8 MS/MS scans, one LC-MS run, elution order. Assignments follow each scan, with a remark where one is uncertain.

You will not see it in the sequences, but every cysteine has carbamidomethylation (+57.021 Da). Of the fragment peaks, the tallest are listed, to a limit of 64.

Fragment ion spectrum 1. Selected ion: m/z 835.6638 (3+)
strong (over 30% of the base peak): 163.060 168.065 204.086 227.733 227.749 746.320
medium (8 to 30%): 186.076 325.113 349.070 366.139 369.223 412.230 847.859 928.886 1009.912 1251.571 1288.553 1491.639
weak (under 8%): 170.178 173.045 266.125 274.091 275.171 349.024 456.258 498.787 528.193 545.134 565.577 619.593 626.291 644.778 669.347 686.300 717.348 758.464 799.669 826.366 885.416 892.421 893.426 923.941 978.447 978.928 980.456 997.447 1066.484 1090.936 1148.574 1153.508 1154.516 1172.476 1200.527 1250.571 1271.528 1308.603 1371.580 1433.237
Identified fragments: 275.171 -> y2 +QK | 412.230 -> y3 +H | 669.347 -> y5 +AW | 885.416 -> y7 +SE | 168.065 -> HexNAc-2H2O | 186.076 -> HexNAc-H2O | 204.086 -> HexNAc | 366.139 -> HexHexNAc | 528.193 -> Hex2HexNAc | 565.577 -> Y2(3+) | 619.593 -> Y3(3+) | 644.778 -> Y0(2+) | 746.320 -> Y1(2+) | 847.859 -> Y2(2+) | 928.886 -> Y3(2+) | 1009.912 -> Y4(2+) | 1090.936 -> Y5(2+) | 1288.553 -> Y0 | 1491.639 -> Y1 | 266.125 -> int HQ
Suggested sequence: SSN(+1216.42)DSEAWHQK 90%
Observed mass: 2503.970 Da

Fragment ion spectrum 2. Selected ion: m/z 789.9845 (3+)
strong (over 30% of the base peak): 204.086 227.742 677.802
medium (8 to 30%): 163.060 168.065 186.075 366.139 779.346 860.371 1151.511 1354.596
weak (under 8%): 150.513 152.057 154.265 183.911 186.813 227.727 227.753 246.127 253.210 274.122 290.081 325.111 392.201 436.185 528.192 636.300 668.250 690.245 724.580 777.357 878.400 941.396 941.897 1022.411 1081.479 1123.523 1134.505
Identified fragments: 436.185 -> y3 +CEK | 636.300 -> y5 +SI | 878.400 -> y7 +NQ | 274.122 -> b2 +CI | 246.127 -> a2 | 168.065 -> HexNAc-2H2O | 186.075 -> HexNAc-H2O | 204.086 -> HexNAc | 366.139 -> HexHexNAc | 528.192 -> Hex2HexNAc | 677.802 -> Y1(2+) | 779.346 -> Y2(2+) | 860.371 -> Y3(2+) | 941.396 -> Y4(2+) | 1022.411 -> Y5(2+) | 1151.511 -> Y0 | 1354.596 -> Y1 | 290.081 -> int CE | 941.897 -> Y4(2+)+i
Suggested sequence: CIN(+1216.42)QSICEK 90%
Observed mass: 2366.932 Da

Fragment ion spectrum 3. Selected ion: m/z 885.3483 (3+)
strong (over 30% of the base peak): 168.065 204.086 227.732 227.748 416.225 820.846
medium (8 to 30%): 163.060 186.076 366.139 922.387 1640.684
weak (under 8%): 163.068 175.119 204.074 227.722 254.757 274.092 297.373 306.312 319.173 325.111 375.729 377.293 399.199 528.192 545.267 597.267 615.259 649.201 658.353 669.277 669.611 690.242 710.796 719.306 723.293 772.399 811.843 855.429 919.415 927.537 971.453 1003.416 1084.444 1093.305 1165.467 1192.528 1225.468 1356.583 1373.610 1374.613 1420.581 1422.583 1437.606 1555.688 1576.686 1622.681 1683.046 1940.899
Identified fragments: 175.119 -> y1 +R | 319.173 -> y3 +GS | 416.225 -> y4 +P | 545.267 -> y5 +E | 658.353 -> y6 +L | 772.399 -> y7 +N | 1192.528 -> y11 | 399.199 -> y4-NH3 | 855.429 -> y8-CH4SO | 649.201 -> b6-NH3 | 168.065 -> HexNAc-2H2O | 186.076 -> HexNAc-H2O | 204.086 -> HexNAc | 366.139 -> HexHexNAc | 528.192 -> Hex2HexNAc | 615.259 -> Y2(3+) | 669.277 -> Y3(3+) | 719.306 -> Y0(2+) | 723.293 -> Y4(3+) | 820.846 -> Y1(2+) | 922.387 -> Y2(2+) | 1003.416 -> Y3(2+) | 1084.444 -> Y4(2+) | 1165.467 -> Y5(2+) | 1437.606 -> Y0 | 1640.684 -> Y1 | 669.611 -> Y3(3+)+i
Suggested sequence: MN(+1216.42)GTDM(+15.99)NLEPGSR 90%
Observed mass: 2653.023 Da

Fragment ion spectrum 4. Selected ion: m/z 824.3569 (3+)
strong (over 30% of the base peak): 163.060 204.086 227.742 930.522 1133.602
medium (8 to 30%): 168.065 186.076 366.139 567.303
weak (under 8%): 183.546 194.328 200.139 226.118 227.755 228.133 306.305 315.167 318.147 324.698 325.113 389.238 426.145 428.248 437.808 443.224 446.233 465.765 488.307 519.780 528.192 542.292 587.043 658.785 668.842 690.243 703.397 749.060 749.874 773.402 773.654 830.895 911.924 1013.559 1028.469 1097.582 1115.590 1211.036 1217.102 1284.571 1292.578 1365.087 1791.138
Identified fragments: 389.238 -> y3 +LEK | 488.307 -> y4 +V | 703.397 -> y6 +SQ | 228.133 -> b2 +NI | 315.167 -> b3 +S | 443.224 -> b4 +Q | 542.292 -> b5 +V | 200.139 -> a2 | 168.065 -> HexNAc-2H2O | 186.076 -> HexNAc-H2O | 204.086 -> HexNAc | 366.139 -> HexHexNAc | 446.233 -> Y2(3+) | 465.765 -> Y0(2+) | 528.192 -> Hex2HexNAc | 567.303 -> Y1(2+) | 668.842 -> Y2(2+) | 749.874 -> Y3(2+) | 830.895 -> Y4(2+) | 911.924 -> Y5(2+) | 930.522 -> Y0 | 1133.602 -> Y1 | 428.248 -> int ISQV
Suggested sequence: N(+1540.53)ISQVLEK 90%
Observed mass: 2470.049 Da

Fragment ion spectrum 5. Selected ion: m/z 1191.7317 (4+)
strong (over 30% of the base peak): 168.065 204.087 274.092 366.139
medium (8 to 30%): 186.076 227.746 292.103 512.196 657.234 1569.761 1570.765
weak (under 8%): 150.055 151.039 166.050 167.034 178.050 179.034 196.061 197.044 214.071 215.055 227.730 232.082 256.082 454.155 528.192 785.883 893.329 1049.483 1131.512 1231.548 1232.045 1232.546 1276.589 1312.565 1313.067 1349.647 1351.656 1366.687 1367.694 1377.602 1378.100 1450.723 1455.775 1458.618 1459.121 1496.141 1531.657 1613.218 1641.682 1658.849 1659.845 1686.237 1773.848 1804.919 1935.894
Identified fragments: none
Suggested sequence: none found
Observed mass: 4762.898 Da

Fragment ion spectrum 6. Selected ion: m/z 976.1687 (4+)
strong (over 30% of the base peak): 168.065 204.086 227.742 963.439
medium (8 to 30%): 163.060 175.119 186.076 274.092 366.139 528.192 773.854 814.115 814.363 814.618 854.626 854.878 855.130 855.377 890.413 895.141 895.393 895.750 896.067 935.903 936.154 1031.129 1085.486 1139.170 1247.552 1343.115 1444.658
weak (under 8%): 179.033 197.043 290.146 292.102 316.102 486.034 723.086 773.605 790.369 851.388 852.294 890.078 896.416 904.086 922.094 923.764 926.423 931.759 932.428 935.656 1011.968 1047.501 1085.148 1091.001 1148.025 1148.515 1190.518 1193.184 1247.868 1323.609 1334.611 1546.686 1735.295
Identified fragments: 175.119 -> y1 +R | 290.146 -> y2 +D | 851.388 -> y7 | 790.369 -> y13(2+) | 1011.968 -> y18(2+) | 1091.001 -> y20(2+) +GT | 1148.025 -> y21(2+) +N | 1247.552 -> b24-NH3(2+) | 168.065 -> HexNAc-2H2O | 186.076 -> HexNAc-H2O | 204.086 -> HexNAc | 366.139 -> HexHexNAc | 528.192 -> Hex2HexNAc | 773.605 -> Y2(4+) | 814.115 -> Y3(4+) | 854.626 -> Y4(4+) | 895.141 -> Y5(4+) | 895.750 -> Y0(3+) | 963.439 -> Y1(3+) | 1031.129 -> Y2(3+) | 1085.148 -> Y3(3+) | 1139.170 -> Y4(3+) | 1193.184 -> Y5(3+) | 1343.115 -> Y0(2+) | 1444.658 -> Y1(2+) | 814.363 -> Y3(4+)+i | 814.618 -> Y3(4+)+2i | 854.878 -> Y4(4+)+i | 855.130 -> Y4(4+)+2i | 855.377 -> Y4(4+)+3i | 895.393 -> Y5(4+)+i | 1085.486 -> Y3(3+)+i
Suggested sequence: IGGYNGTAGDSLSYHQGRPFSTEDR carrying about 1216 Da of N-glycan of unsettled composition 90%
Observed mass: 3900.646 Da

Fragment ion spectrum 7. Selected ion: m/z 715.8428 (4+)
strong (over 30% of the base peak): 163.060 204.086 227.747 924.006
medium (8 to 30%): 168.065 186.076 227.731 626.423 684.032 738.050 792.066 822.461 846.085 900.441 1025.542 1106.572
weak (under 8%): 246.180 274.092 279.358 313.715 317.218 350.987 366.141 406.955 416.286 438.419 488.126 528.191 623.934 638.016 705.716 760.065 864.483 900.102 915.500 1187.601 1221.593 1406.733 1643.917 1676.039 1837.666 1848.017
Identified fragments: 246.180 -> y2 +VK | 317.218 -> y3 +A | 416.286 -> y4 +V | 626.423 -> y6 +PL | 313.715 -> y6(2+) | 168.065 -> HexNAc-2H2O | 186.076 -> HexNAc-H2O | 204.086 -> HexNAc | 366.141 -> HexHexNAc | 528.191 -> Hex2HexNAc | 684.032 -> Y2(3+) | 738.050 -> Y3(3+) | 792.066 -> Y4(3+) | 822.461 -> Y0(2+) | 846.085 -> Y5(3+) | 924.006 -> Y1(2+) | 1025.542 -> Y2(2+) | 1106.572 -> Y3(2+) | 1187.601 -> Y4(2+) | 1643.917 -> Y0
Suggested sequence: KFHVN(+1216.42)YTQPLVAVK 90%
Observed mass: 2859.342 Da

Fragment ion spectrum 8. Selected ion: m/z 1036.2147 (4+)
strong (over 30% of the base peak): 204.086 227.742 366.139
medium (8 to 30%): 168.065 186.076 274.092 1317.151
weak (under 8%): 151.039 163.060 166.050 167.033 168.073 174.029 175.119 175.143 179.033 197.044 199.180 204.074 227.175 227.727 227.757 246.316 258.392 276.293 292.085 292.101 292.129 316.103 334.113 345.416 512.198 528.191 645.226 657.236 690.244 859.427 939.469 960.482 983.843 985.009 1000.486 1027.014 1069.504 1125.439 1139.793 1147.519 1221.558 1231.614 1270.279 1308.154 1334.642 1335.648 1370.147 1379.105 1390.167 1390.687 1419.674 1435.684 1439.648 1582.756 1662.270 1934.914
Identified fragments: none
Suggested sequence: no reliable match
Observed mass: 4140.830 Da

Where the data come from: The peptides result from digestion with trypsin. Which fragmentation method? HCD.